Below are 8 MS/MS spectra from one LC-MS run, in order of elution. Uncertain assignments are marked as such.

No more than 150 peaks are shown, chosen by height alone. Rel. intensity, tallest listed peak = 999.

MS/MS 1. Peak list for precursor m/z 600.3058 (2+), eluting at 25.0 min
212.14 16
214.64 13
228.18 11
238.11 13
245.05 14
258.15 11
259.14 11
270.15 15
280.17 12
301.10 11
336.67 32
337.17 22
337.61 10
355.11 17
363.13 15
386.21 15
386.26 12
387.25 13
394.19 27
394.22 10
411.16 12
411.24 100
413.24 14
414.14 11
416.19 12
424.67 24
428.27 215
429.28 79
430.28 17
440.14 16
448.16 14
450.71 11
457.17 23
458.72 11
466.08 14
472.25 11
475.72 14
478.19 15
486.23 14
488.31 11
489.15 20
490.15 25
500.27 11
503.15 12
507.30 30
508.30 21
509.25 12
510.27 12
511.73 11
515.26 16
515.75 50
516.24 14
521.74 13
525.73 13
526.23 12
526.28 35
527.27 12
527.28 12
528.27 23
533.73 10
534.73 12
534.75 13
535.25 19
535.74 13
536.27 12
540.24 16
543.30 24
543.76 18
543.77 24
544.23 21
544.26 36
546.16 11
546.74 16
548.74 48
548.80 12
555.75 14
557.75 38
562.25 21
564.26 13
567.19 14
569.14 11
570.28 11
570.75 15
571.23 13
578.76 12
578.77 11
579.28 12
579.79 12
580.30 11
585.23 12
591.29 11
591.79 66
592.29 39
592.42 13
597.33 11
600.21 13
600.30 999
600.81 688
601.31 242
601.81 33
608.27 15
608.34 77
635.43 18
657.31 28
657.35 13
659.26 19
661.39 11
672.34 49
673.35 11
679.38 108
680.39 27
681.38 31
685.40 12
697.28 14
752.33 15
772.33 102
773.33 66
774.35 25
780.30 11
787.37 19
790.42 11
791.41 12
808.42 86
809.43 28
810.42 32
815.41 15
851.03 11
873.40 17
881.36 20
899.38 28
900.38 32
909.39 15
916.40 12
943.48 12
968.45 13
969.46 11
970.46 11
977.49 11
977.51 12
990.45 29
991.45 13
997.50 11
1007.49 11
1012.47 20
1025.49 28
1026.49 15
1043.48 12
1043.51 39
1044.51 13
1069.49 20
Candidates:
1. LGIEDEDPRR - firm, 99%
Mass error: +2.4 ppm
Observed mass: 1198.597 Da
Assignments:
y3 +PRR 428.27
y4 +D 543.30
y5 +E 672.34
y5²⁺ 336.67
y6 +D 787.37
y6²⁺ 394.19
y7 +E 916.40
y8²⁺ +I 515.26
y9²⁺ +G 543.76
b4 413.24
b5 +D 528.27
b6 +E 657.31
b7 +D 772.33
b9 +PR 1025.49
y3-NH3 411.24
y4-NH3 526.28
y7-NH3 899.38
y8-NH3 1012.47
y9-NH3 1069.49
y9-H2O²⁺ 534.75
y9-NH3²⁺ 535.25
b9-H2O 1007.49
a5 500.27
a9 997.50
prec-H2O²⁺ 591.29
prec-NH3²⁺ 591.79
prec²⁺ 600.30
y5²⁺ 13C 337.17
y3 13C 429.28
y3 13C2 430.28
y4-NH3 13C 527.28
prec-NH3²⁺ 13C 592.29
prec²⁺ 13C 600.81
prec²⁺ 13C2 601.31
prec²⁺ 13C3 601.81
y5 13C 673.35
b7 13C 773.33
y7-NH3 13C 900.38
b9 13C 1026.49

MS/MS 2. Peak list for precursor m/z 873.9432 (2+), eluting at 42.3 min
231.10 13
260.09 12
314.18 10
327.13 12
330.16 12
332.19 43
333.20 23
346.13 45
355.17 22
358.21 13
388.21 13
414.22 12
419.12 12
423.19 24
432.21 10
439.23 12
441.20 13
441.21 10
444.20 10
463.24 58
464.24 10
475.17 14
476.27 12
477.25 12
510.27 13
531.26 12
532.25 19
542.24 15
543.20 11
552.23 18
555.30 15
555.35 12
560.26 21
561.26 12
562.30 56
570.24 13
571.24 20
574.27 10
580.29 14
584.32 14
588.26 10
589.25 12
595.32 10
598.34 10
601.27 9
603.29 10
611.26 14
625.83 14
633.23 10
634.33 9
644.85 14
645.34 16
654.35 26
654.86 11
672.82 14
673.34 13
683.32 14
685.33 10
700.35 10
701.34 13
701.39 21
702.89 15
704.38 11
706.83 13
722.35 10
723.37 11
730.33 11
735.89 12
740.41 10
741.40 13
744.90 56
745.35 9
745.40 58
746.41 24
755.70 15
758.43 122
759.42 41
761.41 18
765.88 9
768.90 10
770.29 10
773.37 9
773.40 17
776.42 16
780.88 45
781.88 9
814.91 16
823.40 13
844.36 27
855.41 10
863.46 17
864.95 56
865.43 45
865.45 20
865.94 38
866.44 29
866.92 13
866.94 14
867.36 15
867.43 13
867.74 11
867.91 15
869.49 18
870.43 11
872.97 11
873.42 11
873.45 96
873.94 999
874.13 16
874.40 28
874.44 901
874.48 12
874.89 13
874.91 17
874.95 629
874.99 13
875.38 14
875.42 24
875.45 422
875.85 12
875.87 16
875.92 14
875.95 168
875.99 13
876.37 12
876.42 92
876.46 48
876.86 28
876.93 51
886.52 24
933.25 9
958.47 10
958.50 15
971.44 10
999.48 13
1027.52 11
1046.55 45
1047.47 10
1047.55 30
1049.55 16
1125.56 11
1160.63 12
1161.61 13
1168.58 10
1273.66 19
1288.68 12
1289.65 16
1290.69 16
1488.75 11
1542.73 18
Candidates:
1. EESIELC(cam)KPVVMQGK - firm, 99%
Mass error: +1.5 ppm
Observed mass: 1745.872 Da
Assignments:
y3 +QGK 332.19
y4 +M 463.24
y5 +V 562.30
y7 +PV 758.43
y8 +K 886.52
y9 +C(cam) 1046.55
y11 +EL 1288.68
y11²⁺ 644.85
y12²⁺ +I 701.39
y13²⁺ +S 744.90
b3 +EES 346.13
b5 +IE 588.26
b6 +L 701.34
y3-H2O 314.18
y7-NH3 741.40
y8-NH3 869.49
y13-H2O²⁺ 735.89
b4-H2O 441.20
b5-H2O 570.24
b6-H2O 683.32
b8-H2O 971.44
b10-NH3 1168.58
a2 231.10
a5 560.26
a6 673.34
prec-H2O²⁺ 864.95
prec-NH3²⁺ 865.43
prec²⁺ 873.94
internal-ELC(cam)K 531.26
internal-PVVMQ 555.30
y4 13C 464.24
a5 13C 561.26
y13²⁺ 13C 745.40
prec-H2O²⁺ 13C 865.45
prec-NH3²⁺ 13C 865.94
prec-NH3²⁺ 13C2 866.44
prec-NH3²⁺ 13C3 866.94
prec²⁺ 13C 874.44
y9 13C 1047.55

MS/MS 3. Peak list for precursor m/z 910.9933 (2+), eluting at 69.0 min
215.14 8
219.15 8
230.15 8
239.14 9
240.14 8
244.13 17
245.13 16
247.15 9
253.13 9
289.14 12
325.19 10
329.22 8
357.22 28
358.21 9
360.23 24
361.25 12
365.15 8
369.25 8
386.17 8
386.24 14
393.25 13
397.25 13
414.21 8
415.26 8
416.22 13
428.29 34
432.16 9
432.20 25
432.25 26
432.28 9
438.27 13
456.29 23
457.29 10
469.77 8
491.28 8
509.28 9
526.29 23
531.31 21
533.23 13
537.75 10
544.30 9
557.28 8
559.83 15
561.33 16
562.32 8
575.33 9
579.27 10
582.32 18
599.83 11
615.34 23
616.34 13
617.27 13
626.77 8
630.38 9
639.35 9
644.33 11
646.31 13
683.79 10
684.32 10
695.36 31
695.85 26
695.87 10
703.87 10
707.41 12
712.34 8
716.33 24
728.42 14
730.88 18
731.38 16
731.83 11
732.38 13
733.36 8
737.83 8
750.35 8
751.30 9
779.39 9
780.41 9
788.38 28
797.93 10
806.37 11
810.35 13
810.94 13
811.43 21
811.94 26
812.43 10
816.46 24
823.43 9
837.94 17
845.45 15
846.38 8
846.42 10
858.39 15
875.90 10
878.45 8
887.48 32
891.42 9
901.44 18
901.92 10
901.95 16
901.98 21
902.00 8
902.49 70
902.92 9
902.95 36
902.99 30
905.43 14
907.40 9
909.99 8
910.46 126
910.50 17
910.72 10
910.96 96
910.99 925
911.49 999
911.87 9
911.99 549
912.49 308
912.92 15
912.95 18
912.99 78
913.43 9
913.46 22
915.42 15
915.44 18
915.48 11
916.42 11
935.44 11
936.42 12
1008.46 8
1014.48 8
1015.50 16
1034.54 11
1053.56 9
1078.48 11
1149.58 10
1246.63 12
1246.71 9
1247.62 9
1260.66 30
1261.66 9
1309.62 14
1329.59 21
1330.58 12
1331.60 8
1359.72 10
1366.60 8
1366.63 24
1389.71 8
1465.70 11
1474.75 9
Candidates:
1. TVTLEAINRFDEAITK - good, 90%
2. TVTLEAINRFDEALTK - speculative, 10%
Leucine and isoleucine cannot be told apart here.
Mass error: +2.2 ppm
Observed mass: 1819.972 Da
Assignments under the best match:
y3 +ITK 361.25
y4 +A 432.28
y5 +E 561.33
y7 +FD 823.43
y11²⁺ 639.35
y12²⁺ +E 703.87
y14²⁺ +TL 810.94
b4 415.26
b5 +E 544.30
b6 +A 615.34
b7 +I 728.42
b11 1260.66
b12 +E 1389.71
b12²⁺ 695.36
b13²⁺ +A 730.88
b15²⁺ +IT 837.94
y2-H2O 230.15
b4-H2O 397.25
b5-H2O 526.29
b9-NH3²⁺ 491.28
prec-H2O²⁺ 901.98
prec-NH3²⁺ 902.49
prec²⁺ 910.99
internal-INRF 531.31
b6 13C 616.34
b13²⁺ 13C 731.38
prec-NH3²⁺ 13C 902.99
prec²⁺ 13C 911.49
prec²⁺ 13C2 911.99
prec²⁺ 13C3 912.49
Probably mixed in: VFLMGEEVAQYDGAYK, 2+, precursor 910.44. Ions: b3 360.23, y6 716.33, y8 915.42, y12 1329.59

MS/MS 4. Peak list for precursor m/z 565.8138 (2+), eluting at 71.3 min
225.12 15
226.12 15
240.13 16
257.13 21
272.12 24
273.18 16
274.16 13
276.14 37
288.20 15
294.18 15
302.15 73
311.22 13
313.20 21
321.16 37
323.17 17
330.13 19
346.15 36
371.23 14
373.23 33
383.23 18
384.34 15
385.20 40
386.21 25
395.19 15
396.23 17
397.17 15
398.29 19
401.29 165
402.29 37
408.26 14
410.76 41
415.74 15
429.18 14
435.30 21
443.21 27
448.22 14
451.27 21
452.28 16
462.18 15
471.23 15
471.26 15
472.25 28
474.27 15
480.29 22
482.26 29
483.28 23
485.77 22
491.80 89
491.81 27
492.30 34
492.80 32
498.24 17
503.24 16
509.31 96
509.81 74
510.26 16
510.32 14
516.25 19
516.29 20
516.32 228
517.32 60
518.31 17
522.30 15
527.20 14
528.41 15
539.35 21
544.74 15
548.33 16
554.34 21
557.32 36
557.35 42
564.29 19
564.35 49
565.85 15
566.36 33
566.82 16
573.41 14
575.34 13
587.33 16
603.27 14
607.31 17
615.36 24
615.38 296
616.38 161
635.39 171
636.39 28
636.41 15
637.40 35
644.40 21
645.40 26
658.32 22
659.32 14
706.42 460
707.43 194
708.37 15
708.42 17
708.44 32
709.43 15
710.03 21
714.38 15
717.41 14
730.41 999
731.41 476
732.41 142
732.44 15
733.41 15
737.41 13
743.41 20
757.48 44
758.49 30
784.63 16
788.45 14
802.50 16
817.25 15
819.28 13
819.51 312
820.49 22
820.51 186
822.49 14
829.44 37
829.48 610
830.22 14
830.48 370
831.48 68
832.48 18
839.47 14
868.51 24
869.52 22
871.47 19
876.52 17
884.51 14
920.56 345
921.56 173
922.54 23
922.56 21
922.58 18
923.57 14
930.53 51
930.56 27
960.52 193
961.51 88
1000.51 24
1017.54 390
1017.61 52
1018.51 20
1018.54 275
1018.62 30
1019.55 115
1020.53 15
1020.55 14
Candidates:
1. LGMVDVDLLR - fair, 65%
2. IGMVDVDLLR - speculative, 30%
Leucine and isoleucine cannot be told apart here.
Observed mass: 1129.613 Da
Assignments under the best match:
y2 +LR 288.20
y3 +L 401.29
y4 +D 516.32
y5 +V 615.38
y6 +D 730.41
y7 +V 829.48
y8 +M 960.52
y9 +G 1017.54
b3 +LGM 302.15
b5 +VD 516.25
y8-NH3²⁺ 472.25
y9-NH3 1000.51
b5-H2O 498.24
a3 274.16
internal-DVD 330.13
internal-MVD 346.15
y3 13C 402.29
y4 13C 517.32
y5 13C 616.38
y6 13C 731.41
y6 13C2 732.41
y6 13C3 733.41
y7 13C 830.48
y7 13C2 831.48
y7 13C3 832.48
y9 13C 1018.54
y9 13C2 1019.55
y9 13C3 1020.55
Probably mixed in: LPTIAAIIYR, 2+, precursor 565.85. Ions: y3 451.27, y4 564.35, y5 635.39, y6 706.42, y7 819.51, y8 920.56, y9 1017.61

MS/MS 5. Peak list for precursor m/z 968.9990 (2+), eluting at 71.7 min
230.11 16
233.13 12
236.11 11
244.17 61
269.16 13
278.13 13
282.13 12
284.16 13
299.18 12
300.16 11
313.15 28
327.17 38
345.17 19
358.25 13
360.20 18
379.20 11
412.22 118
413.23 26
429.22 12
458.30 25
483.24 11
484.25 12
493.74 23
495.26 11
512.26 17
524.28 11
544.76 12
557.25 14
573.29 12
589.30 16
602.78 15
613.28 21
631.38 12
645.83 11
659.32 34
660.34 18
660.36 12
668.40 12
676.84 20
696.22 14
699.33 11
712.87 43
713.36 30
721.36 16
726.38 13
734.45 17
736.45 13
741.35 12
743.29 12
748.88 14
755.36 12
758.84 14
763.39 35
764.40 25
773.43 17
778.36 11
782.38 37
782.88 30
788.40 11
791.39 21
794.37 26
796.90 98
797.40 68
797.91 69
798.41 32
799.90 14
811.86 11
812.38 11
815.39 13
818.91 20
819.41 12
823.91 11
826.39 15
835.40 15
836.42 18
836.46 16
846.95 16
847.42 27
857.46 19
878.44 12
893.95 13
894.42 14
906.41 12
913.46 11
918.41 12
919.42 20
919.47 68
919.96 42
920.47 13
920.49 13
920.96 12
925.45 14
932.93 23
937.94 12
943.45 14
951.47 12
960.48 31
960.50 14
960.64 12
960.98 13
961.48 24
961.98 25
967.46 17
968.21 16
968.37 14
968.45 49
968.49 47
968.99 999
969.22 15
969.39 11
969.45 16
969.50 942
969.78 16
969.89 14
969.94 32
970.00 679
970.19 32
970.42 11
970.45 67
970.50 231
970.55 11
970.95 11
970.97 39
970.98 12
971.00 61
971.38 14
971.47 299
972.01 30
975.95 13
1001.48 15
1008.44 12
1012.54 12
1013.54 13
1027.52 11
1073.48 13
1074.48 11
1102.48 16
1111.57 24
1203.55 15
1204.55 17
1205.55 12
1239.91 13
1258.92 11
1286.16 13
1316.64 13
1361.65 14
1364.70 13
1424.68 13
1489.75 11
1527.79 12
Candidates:
1. VPSQPDTSIYDLYTIPK - firm, 99%
Mass error: +0.3 ppm
Observed mass: 1935.983 Da
Assignments:
y2 +PK 244.17
y4 +TI 458.30
y6 +LY 734.45
y8 +YD 1012.54
y13²⁺ 763.39
y16²⁺ +PSQ 919.47
b3 +VPS 284.16
b4 +Q 412.22
b8 812.38
b9 +I 925.45
b11 +YD 1203.55
b12 +L 1316.64
y14-NH3²⁺ 818.91
b8-H2O 794.37
prec-NH3²⁺ 960.48
prec²⁺ 968.99
internal-PSQ 313.15
b4 13C 413.23
prec-NH3²⁺ 13C 960.98
prec-NH3²⁺ 13C2 961.48
prec-NH3²⁺ 13C3 961.98
y8 13C 1013.54
b11 13C 1204.55

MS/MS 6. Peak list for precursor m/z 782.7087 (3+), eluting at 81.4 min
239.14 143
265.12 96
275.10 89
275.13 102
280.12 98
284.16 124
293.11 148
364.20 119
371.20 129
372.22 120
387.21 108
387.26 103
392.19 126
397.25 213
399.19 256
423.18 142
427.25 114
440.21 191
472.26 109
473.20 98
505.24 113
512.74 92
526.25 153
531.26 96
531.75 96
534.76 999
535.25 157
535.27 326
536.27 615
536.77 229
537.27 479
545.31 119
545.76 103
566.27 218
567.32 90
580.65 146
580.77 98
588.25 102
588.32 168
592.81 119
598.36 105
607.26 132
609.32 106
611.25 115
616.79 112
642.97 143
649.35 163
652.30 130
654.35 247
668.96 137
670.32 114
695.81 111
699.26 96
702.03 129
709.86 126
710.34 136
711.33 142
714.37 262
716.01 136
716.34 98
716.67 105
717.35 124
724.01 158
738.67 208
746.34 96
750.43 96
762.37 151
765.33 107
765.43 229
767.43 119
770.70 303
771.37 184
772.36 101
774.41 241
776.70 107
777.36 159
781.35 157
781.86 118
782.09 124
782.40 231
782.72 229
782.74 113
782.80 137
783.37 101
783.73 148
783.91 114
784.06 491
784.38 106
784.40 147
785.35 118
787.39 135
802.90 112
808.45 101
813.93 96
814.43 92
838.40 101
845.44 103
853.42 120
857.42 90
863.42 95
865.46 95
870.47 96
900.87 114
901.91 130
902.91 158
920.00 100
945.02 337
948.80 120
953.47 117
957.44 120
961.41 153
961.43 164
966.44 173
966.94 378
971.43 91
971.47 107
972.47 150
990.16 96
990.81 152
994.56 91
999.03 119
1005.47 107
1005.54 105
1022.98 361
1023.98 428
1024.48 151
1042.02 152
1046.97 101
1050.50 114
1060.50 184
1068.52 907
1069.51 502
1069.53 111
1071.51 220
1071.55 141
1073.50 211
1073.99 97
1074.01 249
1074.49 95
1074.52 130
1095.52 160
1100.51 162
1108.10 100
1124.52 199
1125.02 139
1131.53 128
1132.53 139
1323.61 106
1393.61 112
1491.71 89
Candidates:
1. VTTIEQLC(cam)DAFPNLDMVDHK - firm, 99%
Mass error: +0.5 ppm
Observed mass: 2345.104 Da
Assignments:
y7 857.42
y8 +N 971.47
y9 +P 1068.52
y9²⁺ 534.76
y15²⁺ 901.91
y16²⁺ +E 966.44
y17²⁺ +I 1022.98
y18²⁺ +T 1073.50
y18³⁺ 716.01
b9 1060.50
b10 +A 1131.53
b19²⁺ 1100.51
y9-H2O 1050.50
y9-NH3²⁺ 526.25
y16-H2O²⁺ 957.44
b4-H2O 397.25
b6-H2O 654.35
b7-H2O 767.43
prec-H2O³⁺ 776.70
internal-IEQ 371.20
internal-PNLD 440.21
internal-FPNL 472.26
y9²⁺ 13C 535.27
y18³⁺ 13C 716.34
y18³⁺ 13C2 716.67
y16²⁺ 13C 966.94
y18²⁺ 13C 1074.01
y18²⁺ 13C2 1074.52
b10 13C 1132.53

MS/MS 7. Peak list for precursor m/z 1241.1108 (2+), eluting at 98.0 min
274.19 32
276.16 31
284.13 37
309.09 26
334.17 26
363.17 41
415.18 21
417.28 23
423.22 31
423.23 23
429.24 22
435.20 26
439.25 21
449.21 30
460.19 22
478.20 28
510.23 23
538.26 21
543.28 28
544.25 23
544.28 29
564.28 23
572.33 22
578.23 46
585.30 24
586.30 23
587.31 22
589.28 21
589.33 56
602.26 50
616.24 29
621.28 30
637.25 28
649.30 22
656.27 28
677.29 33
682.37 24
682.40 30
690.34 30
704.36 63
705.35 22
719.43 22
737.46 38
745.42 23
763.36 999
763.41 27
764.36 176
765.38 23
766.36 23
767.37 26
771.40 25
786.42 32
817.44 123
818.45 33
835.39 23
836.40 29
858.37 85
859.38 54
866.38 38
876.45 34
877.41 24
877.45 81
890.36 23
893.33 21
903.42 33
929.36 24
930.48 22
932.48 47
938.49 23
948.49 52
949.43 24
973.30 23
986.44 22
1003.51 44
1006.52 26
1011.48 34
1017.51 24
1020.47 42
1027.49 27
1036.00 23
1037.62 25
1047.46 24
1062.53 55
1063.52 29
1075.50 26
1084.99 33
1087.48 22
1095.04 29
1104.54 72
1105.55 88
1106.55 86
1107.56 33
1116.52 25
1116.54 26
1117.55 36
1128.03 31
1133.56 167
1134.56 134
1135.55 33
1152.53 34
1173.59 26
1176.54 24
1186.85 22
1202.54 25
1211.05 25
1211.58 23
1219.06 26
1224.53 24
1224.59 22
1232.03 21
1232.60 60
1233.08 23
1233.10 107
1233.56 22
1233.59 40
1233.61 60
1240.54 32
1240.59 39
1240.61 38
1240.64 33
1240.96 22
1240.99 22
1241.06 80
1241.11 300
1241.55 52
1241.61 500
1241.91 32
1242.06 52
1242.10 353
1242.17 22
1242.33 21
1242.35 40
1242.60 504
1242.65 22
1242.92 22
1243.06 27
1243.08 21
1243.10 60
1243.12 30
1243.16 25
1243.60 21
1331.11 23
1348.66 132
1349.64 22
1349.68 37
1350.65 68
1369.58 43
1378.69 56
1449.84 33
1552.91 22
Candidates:
1. LISFQNLMDAPFPMIPQDFEK - good, 90%
Mass error: -2.0 ppm
Observed mass: 2480.207 Da
Assignments:
y2 +EK 276.16
y6 763.36
y7 +I 876.45
y9 +PM 1104.54
y11 +PF 1348.66
y19²⁺ 1128.03
b5 589.33
b9 1062.53
b10 +A 1133.56
y10-H2O 1233.59
b8-NH3 930.48
b10-NH3 1116.54
prec-NH3²⁺ 1232.60
prec²⁺ 1241.11
internal-DAP 284.13
internal-SFQ 363.17
y6 13C 764.36
y9 13C 1105.55
y9 13C2 1106.55
b10-NH3 13C 1117.55
b10 13C 1134.56
prec-NH3²⁺ 13C 1233.10
prec-NH3²⁺ 13C2 1233.61
prec²⁺ 13C 1241.61
prec²⁺ 13C2 1242.10
y11 13C 1349.68

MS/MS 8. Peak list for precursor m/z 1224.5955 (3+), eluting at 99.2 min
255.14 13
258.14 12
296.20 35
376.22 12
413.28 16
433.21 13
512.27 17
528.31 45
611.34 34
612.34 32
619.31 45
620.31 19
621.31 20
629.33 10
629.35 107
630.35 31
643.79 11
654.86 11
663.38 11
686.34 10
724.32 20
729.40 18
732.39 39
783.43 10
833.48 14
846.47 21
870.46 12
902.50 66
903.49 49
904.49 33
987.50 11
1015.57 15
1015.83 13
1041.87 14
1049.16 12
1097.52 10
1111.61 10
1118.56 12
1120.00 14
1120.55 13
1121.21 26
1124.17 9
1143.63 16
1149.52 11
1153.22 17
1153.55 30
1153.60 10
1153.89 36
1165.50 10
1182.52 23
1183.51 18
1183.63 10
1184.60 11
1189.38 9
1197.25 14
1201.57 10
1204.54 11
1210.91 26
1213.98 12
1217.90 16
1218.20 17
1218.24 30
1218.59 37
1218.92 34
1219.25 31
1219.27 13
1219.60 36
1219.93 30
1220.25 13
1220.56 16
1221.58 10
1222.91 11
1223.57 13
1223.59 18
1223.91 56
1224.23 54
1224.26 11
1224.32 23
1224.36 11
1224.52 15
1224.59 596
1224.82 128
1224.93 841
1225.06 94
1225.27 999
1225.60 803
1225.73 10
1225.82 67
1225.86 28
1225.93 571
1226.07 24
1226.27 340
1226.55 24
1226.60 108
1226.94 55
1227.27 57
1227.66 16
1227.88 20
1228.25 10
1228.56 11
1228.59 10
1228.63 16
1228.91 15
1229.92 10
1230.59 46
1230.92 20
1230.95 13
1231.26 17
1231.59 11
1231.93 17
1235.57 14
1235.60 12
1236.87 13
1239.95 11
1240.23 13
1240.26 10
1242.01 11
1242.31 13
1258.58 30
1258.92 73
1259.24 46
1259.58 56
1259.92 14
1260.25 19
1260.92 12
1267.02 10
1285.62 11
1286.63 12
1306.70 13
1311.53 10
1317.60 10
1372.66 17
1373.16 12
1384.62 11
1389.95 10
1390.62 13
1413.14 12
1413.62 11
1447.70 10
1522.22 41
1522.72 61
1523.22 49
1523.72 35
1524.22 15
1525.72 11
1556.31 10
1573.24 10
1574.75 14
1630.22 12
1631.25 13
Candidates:
1. LTVVDTPGFGDGMNSTEC(cam)WKPILDFIDQQFLK - good, 90%
Mass error: -1.1 ppm
Observed mass: 3670.765 Da
Assignments:
y5 663.38
y9 1153.60
y21²⁺ 1285.62
y26²⁺ 1522.22
y30³⁺ 1153.22
b4 413.28
b5 +D 528.31
b6 +T 629.35
b8 +PG 783.43
b10 +FG 987.50
b24²⁺ 1317.60
b26²⁺ +FI 1447.70
b3-H2O 296.20
b6-H2O 611.34
b16-H2O 1574.75
prec-H2O³⁺ 1218.59
b6 13C 630.35
y30³⁺ 13C 1153.55
y30³⁺ 13C2 1153.89
prec-H2O³⁺ 13C 1218.92
prec-H2O³⁺ 13C2 1219.25
y26²⁺ 13C 1522.72
y26²⁺ 13C2 1523.22
y26²⁺ 13C3 1523.72

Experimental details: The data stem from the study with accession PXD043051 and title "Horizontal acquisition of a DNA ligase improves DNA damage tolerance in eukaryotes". Taxon: Adineta vaga. Sample conditions: material: whole animal soluble protein extract. Protein cleavage by trypsin. Mass spectrometer: timsTOF Pro.